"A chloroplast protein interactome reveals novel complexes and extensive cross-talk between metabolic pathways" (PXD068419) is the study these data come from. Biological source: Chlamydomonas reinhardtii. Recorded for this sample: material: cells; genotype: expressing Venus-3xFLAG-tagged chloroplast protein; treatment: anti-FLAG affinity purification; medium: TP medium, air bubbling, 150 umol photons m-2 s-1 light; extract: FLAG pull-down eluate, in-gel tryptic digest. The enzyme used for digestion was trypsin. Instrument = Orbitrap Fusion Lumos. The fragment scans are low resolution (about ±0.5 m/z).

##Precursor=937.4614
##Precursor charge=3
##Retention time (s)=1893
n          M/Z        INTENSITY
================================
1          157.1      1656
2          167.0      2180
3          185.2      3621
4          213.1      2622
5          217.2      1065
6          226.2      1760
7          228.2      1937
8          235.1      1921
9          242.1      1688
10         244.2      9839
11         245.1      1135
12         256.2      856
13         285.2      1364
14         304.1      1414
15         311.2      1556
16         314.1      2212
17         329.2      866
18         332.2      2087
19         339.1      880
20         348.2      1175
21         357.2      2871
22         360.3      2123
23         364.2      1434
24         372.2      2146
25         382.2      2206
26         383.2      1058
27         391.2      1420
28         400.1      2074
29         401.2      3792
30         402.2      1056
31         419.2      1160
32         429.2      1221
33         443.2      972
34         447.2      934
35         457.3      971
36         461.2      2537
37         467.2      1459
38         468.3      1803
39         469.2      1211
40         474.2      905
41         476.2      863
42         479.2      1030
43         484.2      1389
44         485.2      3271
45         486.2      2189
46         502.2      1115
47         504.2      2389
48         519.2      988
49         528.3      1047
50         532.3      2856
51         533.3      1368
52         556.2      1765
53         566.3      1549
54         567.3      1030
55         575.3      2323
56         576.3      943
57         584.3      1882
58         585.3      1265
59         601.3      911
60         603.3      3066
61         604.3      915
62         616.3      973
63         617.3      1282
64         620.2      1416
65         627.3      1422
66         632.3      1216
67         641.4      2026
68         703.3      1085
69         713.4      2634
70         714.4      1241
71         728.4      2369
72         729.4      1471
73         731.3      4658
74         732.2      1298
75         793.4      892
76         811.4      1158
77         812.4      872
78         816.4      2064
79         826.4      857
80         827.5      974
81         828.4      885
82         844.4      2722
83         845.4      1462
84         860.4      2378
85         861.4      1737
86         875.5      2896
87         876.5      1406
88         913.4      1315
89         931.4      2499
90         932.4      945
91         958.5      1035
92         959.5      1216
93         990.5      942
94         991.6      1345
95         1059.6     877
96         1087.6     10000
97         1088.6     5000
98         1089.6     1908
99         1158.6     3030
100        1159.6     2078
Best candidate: VKPGSSAPSFEAPSFSM(+15.99)PDFSGVQLPK
How sure: 99%
Elemental formula: C127H192N30O40S | Calculated monoisotopic mass: 2809.3633 Da | Precursor error: -0.3 ppm | Intensity explained: 33% | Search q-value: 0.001 | Protein: Rhodanese domain-containing protein (CHLRE_05g247450v5, A0A2K3DS48) | Organism: Chlamydomonas reinhardtii | Precursor neutral mass: 2809.362 Da | Order taken from the database: V1-K2, P3-G4, P8-S9, E11-A12, P13-P18, P26-K27
Peak labels:
ion	m/z
b(2)	228.2
b(5) 2+	235.1
y(2)	244.2
b(7) 2+	314.1
y(3)	357.2
b(4)-H2O	364.2
b(4)	382.2
y(4)	485.2
b(6)	556.2
y(5)	584.3
b(7)	627.3
y(6)	641.4
y(7)	728.4
y(7) iso1	729.4
b(9)-H2O	793.4
b(9)	811.4
y(8)	875.5
y(8) iso1	876.5
b(10)	958.5
y(9)	990.5
a(11)	1059.6
y(10) or b(11)	1087.6
b(12)	1158.6
b(12) iso1	1159.6